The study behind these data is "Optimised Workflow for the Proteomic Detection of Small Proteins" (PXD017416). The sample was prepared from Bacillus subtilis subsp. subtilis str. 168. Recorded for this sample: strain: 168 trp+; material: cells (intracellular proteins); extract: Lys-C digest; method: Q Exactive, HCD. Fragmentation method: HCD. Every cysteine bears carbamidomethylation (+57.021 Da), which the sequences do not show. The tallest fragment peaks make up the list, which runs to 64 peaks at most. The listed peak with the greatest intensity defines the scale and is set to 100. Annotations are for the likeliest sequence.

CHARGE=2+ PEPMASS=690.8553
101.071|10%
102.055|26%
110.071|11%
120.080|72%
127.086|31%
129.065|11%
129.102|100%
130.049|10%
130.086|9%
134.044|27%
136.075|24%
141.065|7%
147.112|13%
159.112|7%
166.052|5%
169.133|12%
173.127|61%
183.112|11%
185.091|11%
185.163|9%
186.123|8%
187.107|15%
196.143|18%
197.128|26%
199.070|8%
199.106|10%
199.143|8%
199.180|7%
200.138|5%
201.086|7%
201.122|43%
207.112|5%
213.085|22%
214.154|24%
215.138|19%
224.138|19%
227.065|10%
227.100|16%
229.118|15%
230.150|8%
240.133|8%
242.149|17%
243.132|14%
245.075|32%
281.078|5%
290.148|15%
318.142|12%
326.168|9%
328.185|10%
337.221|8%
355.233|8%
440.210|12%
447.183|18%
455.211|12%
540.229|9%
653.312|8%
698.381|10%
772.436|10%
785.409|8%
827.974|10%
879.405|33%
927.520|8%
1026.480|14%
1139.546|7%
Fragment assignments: 147.11 = y1 +K, 540.23 = y4 +DYD, 653.31 = y5 +I, 879.41 = y7 +PE, 440.21 = y7++, 1026.48 = y8 +F, 1139.55 = y9 +I, 242.15 = b2 +QL, 355.23 = b3 +I, 129.10 = y1-H2O, 130.09 = y1-NH3, 224.14 = b2-H2O, 337.22 = b3-H2O, 101.07 = a1, 214.15 = a2, 455.21 = PEID internal, 102.06 = imm. E, 120.08 = imm. F, 136.08 = imm. Y
Best hit: QLIFPEIDYDK
Match probability: 99%
Modifications: none
Molecular formula: C65H97N13O20
Calculated monoisotopic mass: 1379.6973 Da
Mass error: -0.9 ppm
Share of listed intensity explained: 40%
Bonds covered: 6 of 10
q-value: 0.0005
Protein: Large ribosomal subunit protein uL5 (rplE, P12877)
Position in protein: 135-145
Protein's organism: Bacillus subtilis
Peptide ends: one end was not made by the enzyme